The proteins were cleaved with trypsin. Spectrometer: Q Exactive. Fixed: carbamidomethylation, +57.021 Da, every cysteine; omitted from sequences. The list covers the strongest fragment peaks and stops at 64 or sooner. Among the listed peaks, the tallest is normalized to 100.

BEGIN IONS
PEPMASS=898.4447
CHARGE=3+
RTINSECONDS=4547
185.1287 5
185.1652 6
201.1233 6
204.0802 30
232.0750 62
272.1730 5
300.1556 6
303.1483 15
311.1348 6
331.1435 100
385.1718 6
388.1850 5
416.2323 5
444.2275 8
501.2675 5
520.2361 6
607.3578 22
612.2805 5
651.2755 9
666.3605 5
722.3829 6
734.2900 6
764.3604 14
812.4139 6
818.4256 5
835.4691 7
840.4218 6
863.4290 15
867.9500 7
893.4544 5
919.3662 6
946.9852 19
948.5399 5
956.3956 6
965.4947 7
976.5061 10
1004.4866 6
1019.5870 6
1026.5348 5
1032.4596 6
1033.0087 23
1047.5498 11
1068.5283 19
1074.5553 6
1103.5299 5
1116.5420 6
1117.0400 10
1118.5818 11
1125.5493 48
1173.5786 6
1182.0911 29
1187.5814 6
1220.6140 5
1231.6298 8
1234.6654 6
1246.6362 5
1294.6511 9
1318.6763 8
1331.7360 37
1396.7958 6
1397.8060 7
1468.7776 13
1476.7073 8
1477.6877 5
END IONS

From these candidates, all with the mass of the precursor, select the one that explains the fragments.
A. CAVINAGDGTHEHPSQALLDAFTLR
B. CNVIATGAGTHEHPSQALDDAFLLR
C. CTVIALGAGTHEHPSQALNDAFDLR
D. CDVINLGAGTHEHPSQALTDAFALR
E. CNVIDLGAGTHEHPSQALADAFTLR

A
Compare the matched b and y ions: 15 for A, 1 for B, 0 for C, 0 for D and 2 for E.

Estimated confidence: very strong
Peak annotations: 185.13 = internal AL, 204.08 = a2+, 232.08 = b2+, 300.16 = internal LDA, 303.15 = a3+, 331.14 = b3+, 416.23 = a4+, 444.23 = b4+, 607.36 = y5+, 612.28 = b6-NH3+, 722.38 = y6+, 835.47 = y7+, 867.95 = y15++, 946.99 = y17++, 1019.59 = y9+, 1033.01 = y19++, 1068.53 = y20++, 1116.54 = y21-H2O++, 1117.04 = y21-NH3++, 1125.55 = y21++, 1173.58 = y22-NH3++, 1182.09 = y22++, 1231.63 = y23++, 1331.74 = y12+